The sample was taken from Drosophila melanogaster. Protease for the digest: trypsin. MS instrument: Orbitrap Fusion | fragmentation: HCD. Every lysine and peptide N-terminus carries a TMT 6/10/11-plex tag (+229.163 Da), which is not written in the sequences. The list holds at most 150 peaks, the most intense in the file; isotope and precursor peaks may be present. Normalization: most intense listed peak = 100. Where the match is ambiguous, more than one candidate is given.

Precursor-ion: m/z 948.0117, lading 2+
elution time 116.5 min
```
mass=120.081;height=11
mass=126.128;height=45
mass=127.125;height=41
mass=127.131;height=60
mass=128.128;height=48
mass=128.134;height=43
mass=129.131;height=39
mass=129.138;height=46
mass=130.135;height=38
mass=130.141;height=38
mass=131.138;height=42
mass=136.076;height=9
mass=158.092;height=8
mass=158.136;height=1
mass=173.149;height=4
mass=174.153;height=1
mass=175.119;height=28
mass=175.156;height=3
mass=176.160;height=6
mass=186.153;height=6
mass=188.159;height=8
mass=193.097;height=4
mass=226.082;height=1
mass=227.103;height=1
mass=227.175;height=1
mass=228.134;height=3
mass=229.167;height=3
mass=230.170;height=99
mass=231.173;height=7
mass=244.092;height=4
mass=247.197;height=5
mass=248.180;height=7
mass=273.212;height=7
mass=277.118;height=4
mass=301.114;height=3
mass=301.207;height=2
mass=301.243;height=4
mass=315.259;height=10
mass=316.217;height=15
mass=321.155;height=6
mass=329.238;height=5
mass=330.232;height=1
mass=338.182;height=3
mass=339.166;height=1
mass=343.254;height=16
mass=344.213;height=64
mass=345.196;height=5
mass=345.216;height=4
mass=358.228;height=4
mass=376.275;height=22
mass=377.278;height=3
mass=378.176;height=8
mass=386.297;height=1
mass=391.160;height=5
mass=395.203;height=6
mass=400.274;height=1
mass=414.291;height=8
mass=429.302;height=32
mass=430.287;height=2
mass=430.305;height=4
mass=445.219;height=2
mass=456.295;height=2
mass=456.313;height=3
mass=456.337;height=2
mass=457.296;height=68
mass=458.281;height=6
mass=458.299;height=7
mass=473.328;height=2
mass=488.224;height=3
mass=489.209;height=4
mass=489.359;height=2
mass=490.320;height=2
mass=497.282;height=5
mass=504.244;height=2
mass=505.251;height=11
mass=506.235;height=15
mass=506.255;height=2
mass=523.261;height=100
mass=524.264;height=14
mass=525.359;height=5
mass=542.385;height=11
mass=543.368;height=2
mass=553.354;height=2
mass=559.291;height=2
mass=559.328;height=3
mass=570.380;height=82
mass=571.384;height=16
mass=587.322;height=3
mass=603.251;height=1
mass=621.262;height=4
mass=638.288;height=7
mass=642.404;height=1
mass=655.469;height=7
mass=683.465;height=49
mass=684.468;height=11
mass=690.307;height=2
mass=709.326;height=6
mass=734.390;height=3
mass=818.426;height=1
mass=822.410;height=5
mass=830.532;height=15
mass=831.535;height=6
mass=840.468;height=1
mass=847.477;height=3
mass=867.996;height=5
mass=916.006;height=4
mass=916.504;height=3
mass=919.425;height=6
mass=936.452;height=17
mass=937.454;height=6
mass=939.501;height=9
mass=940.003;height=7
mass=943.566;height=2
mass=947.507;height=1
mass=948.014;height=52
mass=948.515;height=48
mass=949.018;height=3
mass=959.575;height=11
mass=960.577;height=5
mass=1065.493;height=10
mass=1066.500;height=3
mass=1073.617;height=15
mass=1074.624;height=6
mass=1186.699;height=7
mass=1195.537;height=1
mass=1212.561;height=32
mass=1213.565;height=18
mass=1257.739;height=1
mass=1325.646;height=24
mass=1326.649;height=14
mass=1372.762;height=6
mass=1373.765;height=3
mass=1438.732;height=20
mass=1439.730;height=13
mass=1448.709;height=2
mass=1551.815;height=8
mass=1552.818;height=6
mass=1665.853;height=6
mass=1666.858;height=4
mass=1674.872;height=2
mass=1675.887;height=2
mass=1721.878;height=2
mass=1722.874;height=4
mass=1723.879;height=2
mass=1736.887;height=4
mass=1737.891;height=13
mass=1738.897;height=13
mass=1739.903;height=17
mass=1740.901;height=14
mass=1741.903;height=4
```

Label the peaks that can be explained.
[(175.119, "y1 +R"), (338.182, "y2 +Y"), (395.203, "y3 +G"), (523.261, "y4 +Q"), (638.288, "y5 +D"), (709.326, "y6 +A"), (822.410, "y7 +L"), (936.452, "y8 +N"), (1065.493, "y9 +E"), (1212.561, "y10 +F"), (1325.646, "y11 +I"), (1438.732, "y12 +L"), (1551.815, "y13 +L"), (344.213, "b1 +N"), (457.296, "b2 +L"), (570.380, "b3 +L"), (683.465, "b4 +I"), (830.532, "b5 +F"), (959.575, "b6 +E"), (1073.617, "b7 +N"), (1186.699, "b8 +L"), (1257.739, "b9 +A"), (1372.762, "b10 +D"), (158.092, "y1-NH3"), (321.155, "y2-NH3"), (378.176, "y3-NH3"), (505.251, "y4-H2O"), (506.235, "y4-NH3"), (621.262, "y5-NH3"), (919.425, "y8-NH3"), (1195.537, "y10-NH3"), (553.354, "b3-NH3"), (316.217, "a1"), (429.302, "a2"), (542.385, "a3"), (655.469, "a4"), (939.501, "p-NH3++"), (948.014, "p++"), (226.082, "EN-H2O internal"), (227.175, "LL internal"), (228.134, "NL internal"), (244.092, "EN internal"), (277.118, "FE internal"), (301.114, "DQG internal"), (391.160, "FEN internal"), (504.244, "IFEN internal"), (120.081, "immonium F"), (136.076, "immonium Y"), (230.170, "whole tag"), (126.128, "tag reporter"), (127.125, "tag reporter"), (127.131, "tag reporter"), (128.128, "tag reporter"), (128.134, "tag reporter"), (129.131, "tag reporter"), (129.138, "tag reporter"), (130.135, "tag reporter"), (130.141, "tag reporter"), (131.138, "tag reporter"), (231.173, "whole tag isotope"), (345.216, "b1 isotope"), (430.305, "a2 isotope"), (458.299, "b2 isotope"), (506.255, "y4-H2O isotope"), (524.264, "y4 isotope"), (571.384, "b3 isotope"), (684.468, "b4 isotope"), (831.535, "b5 isotope"), (937.454, "y8 isotope"), (940.003, "p-NH3++ isotope"), (948.515, "p++ isotope"), (949.018, "p++ 2nd isotope"), (960.577, "b6 isotope"), (1066.500, "y9 isotope"), (1074.624, "b7 isotope"), (1213.565, "y10 isotope"), (1326.649, "y11 isotope"), (1373.765, "b10 isotope"), (1439.730, "y12 isotope"), (1552.818, "y13 isotope")]

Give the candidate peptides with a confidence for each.
1) NLLIFENLADQGYR (prob. 0.99)

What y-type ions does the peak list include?
y1, y2, y3, y4, y5, y6, y7, y8, y9, y10, y11, y12 and y13.